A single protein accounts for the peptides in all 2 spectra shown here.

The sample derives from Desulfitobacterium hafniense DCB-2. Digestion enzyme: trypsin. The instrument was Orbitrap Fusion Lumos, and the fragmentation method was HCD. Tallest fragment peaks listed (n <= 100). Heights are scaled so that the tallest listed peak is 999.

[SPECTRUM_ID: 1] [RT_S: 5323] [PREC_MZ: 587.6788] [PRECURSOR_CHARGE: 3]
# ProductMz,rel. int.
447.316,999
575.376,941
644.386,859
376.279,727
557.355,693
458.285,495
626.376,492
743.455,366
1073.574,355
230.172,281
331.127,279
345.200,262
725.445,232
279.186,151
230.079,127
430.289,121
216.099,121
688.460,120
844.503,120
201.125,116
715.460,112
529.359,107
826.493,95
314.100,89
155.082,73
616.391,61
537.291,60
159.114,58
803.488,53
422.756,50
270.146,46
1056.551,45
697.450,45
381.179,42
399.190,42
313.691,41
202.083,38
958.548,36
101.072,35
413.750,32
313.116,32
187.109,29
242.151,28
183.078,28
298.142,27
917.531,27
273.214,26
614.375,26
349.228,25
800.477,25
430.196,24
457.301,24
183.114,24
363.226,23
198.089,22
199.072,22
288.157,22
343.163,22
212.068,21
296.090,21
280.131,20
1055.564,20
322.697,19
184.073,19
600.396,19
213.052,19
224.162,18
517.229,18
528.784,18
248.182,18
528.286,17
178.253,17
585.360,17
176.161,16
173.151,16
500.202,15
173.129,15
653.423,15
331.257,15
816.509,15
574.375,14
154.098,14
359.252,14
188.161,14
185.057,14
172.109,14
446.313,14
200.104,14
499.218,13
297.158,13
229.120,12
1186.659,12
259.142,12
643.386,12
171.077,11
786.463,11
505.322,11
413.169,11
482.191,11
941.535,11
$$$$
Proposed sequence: (tmt)-DLVSVTNDIQAK(tmt) (secure)
Fragment assignments: y1 (376.279), y2 (447.316), y2^2 (224.162), y3 (575.376), y4 (688.460), y5 (803.488), y6 (917.531), b1 (345.200), b2 (458.285), b3 (557.355), b4 (644.386), b5 (743.455), b6 (844.503), b7 (958.548), b8 (1073.574), b9 (1186.659), y1-NH3 (359.252), y5-NH3 (786.463), b4-H2O (626.376), b5-H2O (725.445), b6-H2O (826.493), b8-H2O (1055.564), b8-NH3 (1056.551), a2 (430.289), a3 (529.359), a4 (616.391), a5 (715.460), a6 (816.509), VS-CO internal (159.114), QA-CO internal (172.109), VT-CO internal (173.129), VT-H2O internal (183.114), VS internal (187.109), TN-H2O internal (198.089), QA internal (200.104), VT internal (201.125), ND-CO internal (202.083), TN internal (216.099), DI internal (229.120), ND internal (230.079), IQ internal (242.151), SVT-H2O internal (270.146), SVT internal (288.157), TND-H2O internal (313.116), TND internal (331.127), NDI internal (343.163), VTND internal (430.196), imm Q (101.072), whole tag (230.172)

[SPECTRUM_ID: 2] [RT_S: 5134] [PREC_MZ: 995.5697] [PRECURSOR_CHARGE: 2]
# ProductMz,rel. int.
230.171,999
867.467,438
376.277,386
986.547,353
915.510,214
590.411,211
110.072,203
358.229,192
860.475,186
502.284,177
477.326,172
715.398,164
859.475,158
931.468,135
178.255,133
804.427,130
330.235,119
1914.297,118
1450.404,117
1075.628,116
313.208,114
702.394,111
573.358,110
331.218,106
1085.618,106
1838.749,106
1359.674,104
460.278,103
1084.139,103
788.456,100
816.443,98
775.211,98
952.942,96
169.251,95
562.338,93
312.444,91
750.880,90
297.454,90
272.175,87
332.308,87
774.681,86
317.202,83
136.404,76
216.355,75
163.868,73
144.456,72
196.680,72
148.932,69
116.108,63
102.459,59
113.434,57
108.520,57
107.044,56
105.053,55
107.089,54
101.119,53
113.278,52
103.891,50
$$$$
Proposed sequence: (tmt)-QSGVNTVAVAEDITK(tmt) (secure)
Fragment assignments: y1 (376.277), y2 (477.326), y3 (590.411), y8 (1075.628), b1 (358.229), b3 (502.284), b5 (715.398), b6 (816.443), b7 (915.510), b8 (986.547), b9 (1085.618), a1 (330.235), whole tag (230.171)

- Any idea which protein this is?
  Acriflavin resistance protein (Dhaf_4520, B8FWM3).

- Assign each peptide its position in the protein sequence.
  QSGVNTVAVAEDITK (287-301), DLVSVTNDIQAK (824-835).

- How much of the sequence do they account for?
  Coverage by residue: 27 of 1043 (3%).